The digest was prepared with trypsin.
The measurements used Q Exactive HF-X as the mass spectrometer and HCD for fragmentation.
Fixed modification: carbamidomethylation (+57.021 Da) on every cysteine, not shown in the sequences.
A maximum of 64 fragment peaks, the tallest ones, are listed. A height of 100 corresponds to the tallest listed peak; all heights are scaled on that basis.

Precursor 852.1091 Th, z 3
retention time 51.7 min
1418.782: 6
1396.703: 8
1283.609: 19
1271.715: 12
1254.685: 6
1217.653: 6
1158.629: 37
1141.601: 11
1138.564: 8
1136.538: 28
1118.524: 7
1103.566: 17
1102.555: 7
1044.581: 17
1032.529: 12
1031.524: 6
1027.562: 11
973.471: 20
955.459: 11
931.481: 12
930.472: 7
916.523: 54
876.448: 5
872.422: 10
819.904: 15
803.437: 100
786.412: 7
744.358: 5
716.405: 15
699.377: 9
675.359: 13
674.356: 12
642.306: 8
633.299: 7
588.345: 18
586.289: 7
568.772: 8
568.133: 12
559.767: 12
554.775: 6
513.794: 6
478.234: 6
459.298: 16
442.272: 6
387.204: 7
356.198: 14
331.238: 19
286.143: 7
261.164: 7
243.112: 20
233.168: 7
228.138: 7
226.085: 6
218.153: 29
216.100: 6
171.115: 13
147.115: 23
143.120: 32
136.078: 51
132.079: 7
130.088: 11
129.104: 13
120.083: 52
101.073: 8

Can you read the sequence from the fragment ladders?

Taking the precursor at m/z 852.1091 with its charge of 3+, we get a neutral mass of 2553.305 Da.

y series, C-terminal residue first, counted from water plus a proton (19.018):
y1 147.115: +128.097 = K
y2 218.153: +71.038 = A
y3 331.238: +113.085 = L/I
y4 459.298: +128.060 = Q
y5 588.345: +129.047 = E
y6 716.405: +128.060 = Q
y7 803.437: +87.032 = S
y8 916.523: +113.086 = L/I
y9 1044.581: +128.058 = Q
y10 1158.629: +114.048 = N
y11 1271.715: +113.086 = L/I
y12 1418.782: +147.067 = F
The whole peptide (MH+) lies 1135.53 above the last y ion, matching a gap of unknown composition

Series: b; read from: N-terminus; start: a proton (1.007):
b2 171.115: +170.108 = possibly A + V, or G + L/I (order not shown)
b3 286.143: +115.028 = D
b ion 744.358: +458.215 = a gap of unknown composition
b ion 872.422: +128.064 = Q
b ion 973.471: +101.049 = T
b ion 1136.538: +163.067 = Y
b ion 1283.609: +147.071 = F
b ion 1396.703: +113.094 = L/I

The steps fix <gap 170.108>D<gap 458.215>QTYFLNQLSQEQLAK, where a mass stands for residues that they leave open. L stands for leucine or isoleucine, which have the same mass.

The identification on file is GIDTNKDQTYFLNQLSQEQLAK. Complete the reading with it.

170.108 Da is GI, whose residues add up to 170.106.
458.215 Da is TNKD, whose residues add up to 458.213.
Total: 2553.271 Da calculated, 2553.305 Da from the precursor.

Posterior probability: 0.99
Peak identities: 803.437 -> y7; 916.523 -> y8; 120.083 -> immonium F; 136.078 -> immonium Y; 1158.629 -> y10; 143.120 -> a2; 218.153 -> y2; 1136.538 -> b10; 147.115 -> y1; 973.471 -> b9; 243.112 -> NQ internal; 1283.609 -> b11; 331.238 -> y3; 588.345 -> y5; 1044.581 -> y9; 459.298 -> y4; 716.405 -> y6; 819.904 -> b14^2; 356.198 -> LNQ internal; 129.104 -> y1-18; 171.115 -> b2; 559.767 -> b10-18^2; 1271.715 -> y11; 1141.601 -> y10-17; 955.459 -> b9-18; 1027.562 -> y9-17; 130.088 -> y1-17; 872.422 -> b8; 699.377 -> y6-17; 1396.703 -> b12; 642.306 -> b11^2; 101.073 -> immonium Q; 568.772 -> b10^2; 228.138 -> LN internal; 286.143 -> b3; 233.168 -> FL-28 internal; 1118.524 -> b10-18; 261.164 -> FL internal; 786.412 -> y7-17; 633.299 -> b11-18^2; 1254.685 -> y11-17; 478.234 -> b9-18^2; 1418.782 -> y12; 442.272 -> y4-17; 216.100 -> TN internal; 513.794 -> y9-18^2; 876.448 -> b15^2; 744.358 -> b7